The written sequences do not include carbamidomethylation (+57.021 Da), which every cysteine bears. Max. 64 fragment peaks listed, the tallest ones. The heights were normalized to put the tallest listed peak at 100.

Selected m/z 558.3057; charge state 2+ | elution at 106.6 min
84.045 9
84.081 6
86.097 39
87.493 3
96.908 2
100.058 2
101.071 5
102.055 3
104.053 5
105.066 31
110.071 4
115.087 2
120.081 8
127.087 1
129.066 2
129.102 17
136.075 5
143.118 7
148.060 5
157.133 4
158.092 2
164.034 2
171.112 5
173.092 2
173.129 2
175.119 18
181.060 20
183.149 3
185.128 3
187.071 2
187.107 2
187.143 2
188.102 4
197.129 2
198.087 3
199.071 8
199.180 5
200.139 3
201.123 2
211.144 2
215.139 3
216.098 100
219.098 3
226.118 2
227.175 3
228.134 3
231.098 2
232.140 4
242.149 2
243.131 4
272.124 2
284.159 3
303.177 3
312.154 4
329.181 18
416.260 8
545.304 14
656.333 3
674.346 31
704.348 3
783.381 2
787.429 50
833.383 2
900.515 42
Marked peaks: b(2) (216.10) | y(6) (787.43) | y(7) (900.52) | imm L/I (86.10) | y(5) (674.35) | b(3) (329.18) | y(1) (175.12) | y(4) (545.30) | imm E-18 (84.05) | b(2)-17 (199.07) | y(3) (416.26) | int(IL-28) (199.18) | imm Q (101.07) | a(2) (188.10) | b(3)-17 (312.15) | int(LE) (243.13) | int(LE-28) (215.14) | imm E (102.06) | y(2) (303.18) | b(2)-18 (198.09) | y(5)-18 (656.33) | int(IL) (227.18) | int(QI) (242.15) | y(1)-17 (158.09)
Ranking: {"SQILEELQR": 0.99}
Elemental formula: C47H82N14O17
Theoretical neutral mass: 1114.5982 Da
Mass error: -1.2 ppm
Matched intensity: 67%
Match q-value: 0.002

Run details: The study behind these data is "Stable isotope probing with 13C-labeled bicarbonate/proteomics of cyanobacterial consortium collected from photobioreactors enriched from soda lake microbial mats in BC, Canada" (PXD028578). The sample under study is from Phormidium sp. OSCR. Conditions of this sample: material: cell pellet; treatment: 13C-bicarbonate (2% 13C); setting: stirred photobioreactor, 16:8 h light:dark. Enzyme: trypsin. Acquired on Q Exactive with HCD.